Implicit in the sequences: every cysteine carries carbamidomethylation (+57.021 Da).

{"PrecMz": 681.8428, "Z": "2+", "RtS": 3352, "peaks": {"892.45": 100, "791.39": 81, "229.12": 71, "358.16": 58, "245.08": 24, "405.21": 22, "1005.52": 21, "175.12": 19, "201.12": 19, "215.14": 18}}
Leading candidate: IDEITGTIDTER
Assignment confidence: 0.99
Other contenders: -
PTMs: none
Elemental formula: C56H95N15O24
Backbone bonds with an ion: 5 of 11
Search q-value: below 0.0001
Order taken from the database: I1-D2, I4-T5, G6-D9, T10-E11
Marked peaks:
mz,ion
175.12,y1
201.12,a2
229.12,b2
245.08,int DE
358.16,b3
405.21,y3
791.39,y7
1005.52,y9

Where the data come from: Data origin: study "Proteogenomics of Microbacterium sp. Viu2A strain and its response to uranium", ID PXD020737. Sample from Microbacterium sp. The sample: strain: Viu2A. Proteolysis was carried out with trypsin. Instrument: Q Exactive HF.